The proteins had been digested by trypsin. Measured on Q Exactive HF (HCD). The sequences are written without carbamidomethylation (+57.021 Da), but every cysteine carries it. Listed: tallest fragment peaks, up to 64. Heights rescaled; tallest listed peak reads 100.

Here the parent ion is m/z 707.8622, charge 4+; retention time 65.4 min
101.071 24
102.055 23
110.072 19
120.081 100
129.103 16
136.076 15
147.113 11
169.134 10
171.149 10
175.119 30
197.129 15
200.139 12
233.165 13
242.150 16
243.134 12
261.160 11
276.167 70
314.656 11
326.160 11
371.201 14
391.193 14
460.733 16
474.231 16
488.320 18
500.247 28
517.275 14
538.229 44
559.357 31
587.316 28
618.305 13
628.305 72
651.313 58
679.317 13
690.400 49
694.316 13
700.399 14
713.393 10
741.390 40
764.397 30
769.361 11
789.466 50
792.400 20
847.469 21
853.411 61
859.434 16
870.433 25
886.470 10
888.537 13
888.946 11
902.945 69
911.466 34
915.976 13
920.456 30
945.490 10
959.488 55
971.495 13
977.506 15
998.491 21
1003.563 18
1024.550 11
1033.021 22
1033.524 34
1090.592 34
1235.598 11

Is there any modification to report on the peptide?
Yes: oxidation on M20.

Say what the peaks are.
101.071	immonium Q
102.055	immonium E
110.072	immonium H
120.081	immonium F
175.119	y1
233.165	int(IF-CO)
242.150	int(QL)
243.134	int(LE)
261.160	int(IF)
276.167	y2
314.656	b5^2+
326.160	y5^2+
371.201	b3
391.193	y3
474.231	y4-CH4SO
500.247	b4
538.229	y4
587.316	y5-CH4SO
628.305	b5
651.313	y5
700.399	y6-CH4SO
713.393	a6
741.390	b6
764.397	y6
847.469	y7-CH4SO
853.411	b14^2+
859.434	y14^2+
870.433	b7
902.945	b15^2+
911.466	y7
915.976	y15^2+
959.488	b16^2+
971.495	y16-NH3^2+
998.491	b8
1024.550	y8
1033.021	b17^2+
1033.524	b17^2+ iso1

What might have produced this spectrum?
RDVEQLEQLIDNHDVIFLLM[+15.9949]DTR
P(correct): 99%
Close rivals: none close
Apparently also in the isolation window: VQHQDALQISDVVMASLLR, charge 3, m/z 708.38; its peaks: y4 488.320, y5 559.357, b6 679.317, y6 690.400, y7 789.466, b7 792.400, y8 888.537, b8 920.456, y9 1003.563, y10 1090.592, b11 1235.598